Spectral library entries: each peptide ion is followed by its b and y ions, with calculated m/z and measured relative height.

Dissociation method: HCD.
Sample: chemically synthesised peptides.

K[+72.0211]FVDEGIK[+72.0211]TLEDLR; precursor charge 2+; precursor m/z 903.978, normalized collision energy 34
(175.119, 47) "y1"
(288.203, 100) "y2"
(348.192, 50) "b2"
(403.230, 12) "y3"
(447.260, 23) "b3"
(532.273, 8) "y4"
(562.287, 7) "b4"
(645.357, 10) "y5"
(691.330, 4) "b5"
(746.404, 23) "y6"
(748.351, 3) "b6"
(946.520, 40) "y7"
(1059.604, 10) "y8"
(1116.626, 51) "y9"
(1245.668, 30) "y10"
(1360.695, 55) "y11"
(1459.764, 41) "y12"
(1606.832, 14) "y13"

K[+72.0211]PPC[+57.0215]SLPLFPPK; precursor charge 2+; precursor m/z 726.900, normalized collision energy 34
(147.113, 29) "y1"
(244.166, 33) "y2"
(298.176, 16) "b2"
(341.218, 100) "y3"
(395.229, 7) "b3"
(488.287, 6) "y4"
(698.424, 14) "y6"

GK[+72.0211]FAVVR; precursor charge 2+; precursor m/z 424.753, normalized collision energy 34
(175.119, 25) "y1"
(258.145, 20) "b2"
(274.187, 6) "y2"
(296.184, 1) "y5++"
(373.256, 9) "y3"
(396.242, 1) "y6++"
(405.213, 4) "b3"
(444.293, 33) "y4"
(476.250, 1) "b4"
(591.361, 100) "y5"

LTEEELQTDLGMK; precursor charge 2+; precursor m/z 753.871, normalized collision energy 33
(147.113, 31) "y1"
(215.139, 62) "b2"
(278.153, 15) "y2"
(335.175, 46) "y3"
(344.182, 7) "b3"
(448.259, 82) "y4"
(473.224, 11) "b4"
(563.286, 39) "y5"
(602.267, 20) "b5"
(664.333, 99) "y6"
(697.329, 8) "y12++"
(792.392, 84) "y7"
(905.476, 100) "y8"
(1034.519, 81) "y9"
(1059.484, 13) "b9"
(1163.561, 82) "y10"
(1172.568, 8) "b10"
(1292.604, 74) "y11"
(1393.651, 20) "y12"

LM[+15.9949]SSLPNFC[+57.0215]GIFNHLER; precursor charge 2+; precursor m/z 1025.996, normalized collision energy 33
(175.119, 63) "y1"
(261.127, 100) "b2"
(304.162, 22) "y2"
(348.159, 33) "b3"
(417.246, 30) "y3"
(435.191, 31) "b4"
(554.305, 36) "y4"
(668.347, 33) "y5"
(815.416, 56) "y6"
(928.500, 14) "y7"
(985.521, 59) "y8"

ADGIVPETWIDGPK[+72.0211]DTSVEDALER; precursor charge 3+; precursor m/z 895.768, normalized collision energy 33
(175.119, 52) "y1"
(187.071, 91) "b2"
(244.093, 69) "b3"
(304.162, 22) "y2"
(357.177, 71) "b4"
(417.246, 14) "y3"
(456.245, 31) "b5"
(488.283, 55) "y4"
(603.310, 39) "y5"
(716.352, 40) "y12++"
(732.352, 68) "y6"
(744.862, 12) "y13++"
(831.421, 35) "y7"
(918.453, 65) "y8"
(1019.500, 68) "y9"
(1115.529, 9) "y19++"
(1134.527, 100) "y10"
(1334.643, 16) "y11"
(1351.653, 23) "b13"
(1431.696, 19) "y12"
(1488.718, 64) "y13"
(1603.745, 52) "y14"
(1716.829, 14) "y15"

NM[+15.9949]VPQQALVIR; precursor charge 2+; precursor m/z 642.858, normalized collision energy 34
(175.119, 19) "y1"
(262.086, 55) "b2"
(288.203, 3) "y2"
(361.154, 9) "b3"
(387.271, 2) "y3"
(462.785, 6) "y8++"
(500.355, 2) "y4"
(512.319, 1) "y9++"
(571.393, 4) "y5"
(699.451, 5) "y6"
(827.510, 3) "y7"
(924.562, 100) "y8"
(1023.631, 14) "y9"

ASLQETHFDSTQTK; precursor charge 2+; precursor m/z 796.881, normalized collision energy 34
(147.113, 50) "y1"
(159.076, 22) "b2"
(248.160, 98) "y2"
(272.160, 14) "b3"
(376.219, 20) "y3"
(400.219, 22) "b4"
(477.267, 19) "y4"
(482.230, 14) "y8++"
(515.235, 4) "b9++"
(529.262, 18) "b5"
(532.754, 9) "y9++"
(564.299, 71) "y5"
(597.275, 7) "y10++"
(630.309, 5) "b6"
(661.305, 25) "y11++"
(679.326, 68) "y6"
(717.847, 24) "y12++"
(761.363, 19) "y13++"
(767.368, 32) "b7"
(826.394, 95) "y7"
(914.437, 22) "b8"
(963.453, 100) "y8"
(1029.464, 44) "b9"
(1064.501, 85) "y9"
(1116.496, 13) "b10"
(1193.543, 69) "y10"
(1217.543, 17) "b11"
(1321.602, 17) "y11"
(1345.602, 16) "b12"
(1434.686, 5) "y12"
(1446.650, 4) "b13"

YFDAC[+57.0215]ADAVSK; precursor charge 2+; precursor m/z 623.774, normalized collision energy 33
(147.113, 9) "y1"
(234.145, 23) "y2"
(311.139, 18) "b2"
(333.213, 13) "y3"
(375.676, 2) "y7++"
(404.250, 21) "y4"
(426.166, 26) "b3"
(497.203, 2) "b4"
(519.277, 14) "y5"
(542.242, 3) "y10++"
(590.314, 23) "y6"
(750.345, 31) "y7"
(821.382, 38) "y8"
(936.409, 100) "y9"
(1083.478, 22) "y10"

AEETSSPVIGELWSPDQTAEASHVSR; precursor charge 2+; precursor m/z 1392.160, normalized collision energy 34
(175.119, 36) "y1"
(201.087, 22) "b2"
(262.151, 14) "y2"
(330.130, 14) "b3"
(361.219, 9) "y3"
(431.177, 11) "b4"
(498.278, 18) "y4"
(585.310, 18) "y5"
(656.347, 32) "y6"
(785.390, 10) "y7"
(957.475, 10) "y9"
(1085.533, 41) "y10"
(1297.613, 100) "y12"
(1384.645, 56) "y13"
(1570.724, 35) "y14"
(1683.808, 29) "y15"
(1869.873, 32) "y17"

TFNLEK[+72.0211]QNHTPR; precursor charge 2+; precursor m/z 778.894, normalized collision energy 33
(175.119, 37) "y1"
(249.123, 58) "b2"
(272.172, 100) "y2"
(363.166, 55) "b3"
(373.219, 37) "y3"
(476.250, 16) "b4"
(510.278, 80) "y4"
(605.293, 7) "b5"
(805.409, 11) "b6"

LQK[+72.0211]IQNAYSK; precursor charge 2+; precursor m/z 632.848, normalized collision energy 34
(147.113, 20) "y1"
(234.145, 8) "y2"
(242.150, 100) "b2"
(397.208, 5) "y3"
(442.266, 11) "b3"
(468.245, 5) "y4"
(582.288, 3) "y5"
(710.347, 9) "y6"
(823.431, 13) "y7"
(1023.547, 18) "y8"

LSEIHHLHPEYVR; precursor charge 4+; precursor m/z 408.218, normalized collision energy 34
(175.119, 100) "y1"
(201.123, 17) "b2"
(274.187, 3) "y2"
(305.168, 2) "y7+++"
(323.175, 3) "b8+++"
(330.166, 2) "b3"
(332.177, 25) "y5++"
(396.540, 2) "y9+++"
(400.706, 6) "y6++"
(437.251, 21) "y3"
(525.778, 7) "y8++"
(566.293, 23) "y4"
(594.307, 6) "y9++"
(663.346, 49) "y5"
(717.368, 6) "b6"
(800.405, 18) "y6"
(913.489, 13) "y7"
(1050.548, 6) "y8"